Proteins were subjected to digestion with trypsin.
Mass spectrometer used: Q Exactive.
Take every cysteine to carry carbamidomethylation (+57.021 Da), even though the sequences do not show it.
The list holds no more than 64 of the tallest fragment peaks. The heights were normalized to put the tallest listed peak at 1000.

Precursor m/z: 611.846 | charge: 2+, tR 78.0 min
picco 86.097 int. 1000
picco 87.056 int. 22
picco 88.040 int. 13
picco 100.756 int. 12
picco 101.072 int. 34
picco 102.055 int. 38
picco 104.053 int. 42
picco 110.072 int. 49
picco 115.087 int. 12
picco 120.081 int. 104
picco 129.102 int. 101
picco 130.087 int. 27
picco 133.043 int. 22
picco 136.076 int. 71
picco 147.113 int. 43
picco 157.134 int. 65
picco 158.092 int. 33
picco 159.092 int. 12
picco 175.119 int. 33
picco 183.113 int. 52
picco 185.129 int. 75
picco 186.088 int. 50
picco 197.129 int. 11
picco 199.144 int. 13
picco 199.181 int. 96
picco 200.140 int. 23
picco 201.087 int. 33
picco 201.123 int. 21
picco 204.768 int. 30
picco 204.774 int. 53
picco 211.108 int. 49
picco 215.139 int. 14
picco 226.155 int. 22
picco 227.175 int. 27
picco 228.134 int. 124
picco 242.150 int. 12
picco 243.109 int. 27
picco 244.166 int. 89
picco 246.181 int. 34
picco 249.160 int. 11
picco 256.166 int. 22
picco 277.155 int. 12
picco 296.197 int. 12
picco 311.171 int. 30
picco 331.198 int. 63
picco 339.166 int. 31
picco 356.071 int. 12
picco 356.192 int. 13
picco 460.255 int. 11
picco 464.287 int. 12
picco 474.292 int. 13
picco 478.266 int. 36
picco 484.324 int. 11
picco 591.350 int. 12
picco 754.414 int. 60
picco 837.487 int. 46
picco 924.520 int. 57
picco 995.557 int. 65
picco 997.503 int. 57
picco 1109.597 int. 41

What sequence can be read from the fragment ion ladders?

Neutral precursor mass: 1221.677 Da, from m/z 611.846 at charge 2+.

Series: y; read from: C-terminus; start: water plus a proton (19.018):
y1 147.113: +128.095 = K
y2 244.166: +97.053 = P
y3 331.198: +87.032 = S
y4 478.266: +147.068 = F
y5 591.350: +113.084 = L/I
y6 754.414: +163.064 = Y
y8 924.520: +170.106 = a gap that may be A + V, or G + L/I (this step gives no order)
y9 995.557: +71.037 = A
y10 1109.597: +114.040 = N
Mass difference, last y ion to MH+: 113.09 = L/I

Beginning at a proton (1.007), read the b ions from the N-terminus:
b2 228.134: +227.127 = a gap that may be A + R, or L/I + N, or Q + V (this step gives no order)
b 356.192: +128.058 = a gap that may be Q, or A + G (this step gives no order)

b 356.192 plus y 924.520 differs from the neutral mass plus two protons by 57.02 = G
b 356.192 plus y 754.414 differs from the neutral mass plus two protons by 113.09 = L/I

The matching sequence is INAGLYIFSPK, which has a calculated mass of 1221.676 Da. Caveat: nothing in these steps tells L from I.

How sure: confident, 99%
Ion assignments: 86.097 = imm. L/I, 228.134 = b2, 120.081 = imm. F, 129.102 = y1-H2O, 244.166 = y2, 136.076 = imm. Y, 995.557 = y9, 331.198 = y3, 754.414 = y6, 924.520 = y8, 186.088 = internal-NA, 211.108 = b2-NH3, 147.113 = y1, 1109.597 = y10, 478.266 = y4, 158.092 = internal-NA-CO, 339.166 = b4-NH3, 243.109 = internal-NAG, 130.087 = y1-NH3, 200.140 = a2, 226.155 = y2-H2O, 87.056 = imm. N, 356.192 = b4, 591.350 = y5, 242.150 = internal-AGL, 277.155 = internal-LY, 249.160 = internal-LY-CO, 460.255 = y4-H2O